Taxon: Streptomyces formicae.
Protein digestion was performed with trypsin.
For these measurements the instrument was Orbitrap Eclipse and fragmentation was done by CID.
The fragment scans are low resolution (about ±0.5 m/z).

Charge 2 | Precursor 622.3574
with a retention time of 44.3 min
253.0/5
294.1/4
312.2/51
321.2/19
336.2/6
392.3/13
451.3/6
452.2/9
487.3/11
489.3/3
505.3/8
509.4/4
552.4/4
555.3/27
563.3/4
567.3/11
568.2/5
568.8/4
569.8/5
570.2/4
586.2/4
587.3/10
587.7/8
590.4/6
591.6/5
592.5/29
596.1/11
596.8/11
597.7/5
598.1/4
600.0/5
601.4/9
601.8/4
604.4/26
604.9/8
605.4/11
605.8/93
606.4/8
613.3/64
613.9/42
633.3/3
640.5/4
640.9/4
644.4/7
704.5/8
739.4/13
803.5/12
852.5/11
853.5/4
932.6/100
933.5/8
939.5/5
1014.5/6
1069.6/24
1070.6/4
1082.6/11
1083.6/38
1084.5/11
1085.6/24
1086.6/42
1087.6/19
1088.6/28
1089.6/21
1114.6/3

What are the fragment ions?
y2: 312.2
y8: 852.5
b1: 392.3
b6: 803.5
b7: 932.6
b8: 1069.6
y2-H2O: 294.1
parent-H2O^2: 613.3
y8 iso1: 853.5
b7 iso1: 933.5
b8 iso1: 1070.6

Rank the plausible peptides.
[+304.2071]-SGAAVIEHR
Chance of being right: 85%